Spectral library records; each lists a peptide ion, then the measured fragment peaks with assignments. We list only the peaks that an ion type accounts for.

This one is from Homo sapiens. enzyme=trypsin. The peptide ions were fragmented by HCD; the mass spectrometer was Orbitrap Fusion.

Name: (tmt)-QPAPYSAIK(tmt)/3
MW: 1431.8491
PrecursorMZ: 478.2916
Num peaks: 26
136.076 205 imm Y
159.076 23 int(SA)
230.170 196 intact tag
233.129 104 int(PY-CO)
245.184 23 y2^2
261.123 66 int(PY)
330.145 114 int(PYS-H2O)
330.233 25 a1
348.155 39 int(PYS)
358.229 503 b1
376.276 999 y1
455.281 45 b2
489.360 612 y2
498.324 95 a3
526.319 707 b3
560.397 172 y3
629.418 20 y4-H2O
647.429 298 y4
758.443 39 a5
786.436 73 b5
792.479 22 y5-H2O
810.494 85 y5
855.457 86 b6-H2O
873.464 47 b6
907.545 66 y6
944.502 60 b7
Posterior probability: 0.99